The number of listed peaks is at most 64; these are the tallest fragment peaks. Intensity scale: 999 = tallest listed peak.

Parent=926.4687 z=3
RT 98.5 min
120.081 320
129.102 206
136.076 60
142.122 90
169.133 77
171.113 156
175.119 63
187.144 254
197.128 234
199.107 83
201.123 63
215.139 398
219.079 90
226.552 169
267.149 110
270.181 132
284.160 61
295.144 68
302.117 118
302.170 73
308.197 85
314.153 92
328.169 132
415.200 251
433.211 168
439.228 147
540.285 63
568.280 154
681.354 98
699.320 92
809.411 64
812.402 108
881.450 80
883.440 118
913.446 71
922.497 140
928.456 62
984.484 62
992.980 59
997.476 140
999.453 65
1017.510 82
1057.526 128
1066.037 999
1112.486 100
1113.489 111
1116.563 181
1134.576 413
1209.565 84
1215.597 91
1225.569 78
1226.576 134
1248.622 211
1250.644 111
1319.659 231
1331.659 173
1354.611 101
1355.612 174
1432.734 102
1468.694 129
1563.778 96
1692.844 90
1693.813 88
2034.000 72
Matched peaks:
y4++	284.160
y5	681.354
y6	809.411
y7	922.497
y9	1134.576
y10	1248.622
y11	1319.659
y12	1432.734
y13	1563.778
y14	1692.844
y17	2034.000
y17++	1017.510
y18++	1066.037
y19++	1116.563
b2	215.139
b4	433.211
y1-H2O	129.102
y18-NH3++	1057.526
b2-H2O	197.128
b3-H2O	328.169
b4-H2O	415.200
a2	187.144
int. TP-CO	171.113
int. TP	199.107
int. SI	201.123
int. MS	219.079
int. SIT	302.170
int. PPL	308.197
int. PPLME	568.280
int. PPLMEM	699.320
imm(Y)	136.076
Candidate peptides:
1. LTMSITPPLMEMLANPDLQNKYEK, near certain, 99%
PTMs: none; Formula: C122H201N29O38S3; Monoisotopic mass: 2776.3849 Da; Precursor error: -0.2 ppm; Intensity explained: 60%; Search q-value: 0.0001; Taxon: Fervidobacterium pennivorans; Measured neutral mass: 2776.384 Da; Residues the ladder does not order: L1-T2, M3-S4, P8-M10, P16-D17, K21-K24

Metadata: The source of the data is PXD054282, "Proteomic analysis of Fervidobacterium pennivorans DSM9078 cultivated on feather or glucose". The biological source of the sample is Fervidobacterium pennivorans DSM 9078. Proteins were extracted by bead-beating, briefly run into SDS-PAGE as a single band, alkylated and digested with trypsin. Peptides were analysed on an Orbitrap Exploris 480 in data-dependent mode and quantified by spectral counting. Sample conditions: strain: DSM 9078; genome: CP003260. The peptides result from digestion with trypsin. Acquired on Orbitrap Exploris 480.